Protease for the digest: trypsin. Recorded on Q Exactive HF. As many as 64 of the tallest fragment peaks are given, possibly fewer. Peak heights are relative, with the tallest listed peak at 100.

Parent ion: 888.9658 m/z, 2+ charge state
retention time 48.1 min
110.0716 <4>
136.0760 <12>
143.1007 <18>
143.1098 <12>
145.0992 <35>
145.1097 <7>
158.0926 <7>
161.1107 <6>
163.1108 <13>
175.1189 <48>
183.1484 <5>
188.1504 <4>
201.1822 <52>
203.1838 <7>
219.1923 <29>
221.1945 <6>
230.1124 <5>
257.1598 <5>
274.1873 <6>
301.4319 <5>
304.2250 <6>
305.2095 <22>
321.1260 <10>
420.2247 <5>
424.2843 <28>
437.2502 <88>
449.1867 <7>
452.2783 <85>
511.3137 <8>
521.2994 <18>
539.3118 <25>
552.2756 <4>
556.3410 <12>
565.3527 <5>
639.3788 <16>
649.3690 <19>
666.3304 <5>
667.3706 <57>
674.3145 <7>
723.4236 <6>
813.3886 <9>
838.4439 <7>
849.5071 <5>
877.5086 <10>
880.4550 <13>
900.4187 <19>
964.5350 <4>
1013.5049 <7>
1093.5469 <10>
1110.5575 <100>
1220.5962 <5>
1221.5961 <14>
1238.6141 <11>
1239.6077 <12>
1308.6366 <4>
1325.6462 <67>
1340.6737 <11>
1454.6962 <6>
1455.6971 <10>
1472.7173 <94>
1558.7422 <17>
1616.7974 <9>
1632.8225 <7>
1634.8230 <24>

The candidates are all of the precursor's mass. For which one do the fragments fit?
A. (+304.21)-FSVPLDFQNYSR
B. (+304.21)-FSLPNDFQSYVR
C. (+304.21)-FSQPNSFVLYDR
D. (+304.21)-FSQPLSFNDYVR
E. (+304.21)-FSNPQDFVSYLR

Candidate D. b and y ions matched in the spectrum: 5 for A, 8 for B, 8 for C, 16 for D and 6 for E.

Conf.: 99%
Annotated peaks:
- 175.12: y1
- 274.19: y2
- 437.25: y3
- 552.28: y4
- 813.39: y6
- 900.42: y7
- 1013.50: y8
- 1110.56: y9
- 1238.61: y10
- 1325.65: y11
- 452.28: b1
- 539.31: b2
- 667.37: b3
- 877.51: b5
- 964.54: b6
- 1340.67: b9
- 158.09: y1-NH3
- 257.16: y2-NH3
- 420.22: y3-NH3
- 1220.60: y10-H2O
- 1221.60: y10-NH3
- 521.30: b2-H2O
- 424.28: a1
- 511.31: a2
- 639.38: a3
- 849.51: a5
- 880.46: prec-NH3^2
- 674.31: int(PLSFND)
- 136.08: immonium Y
- 305.21: whole tag
- 1239.61: y10 13C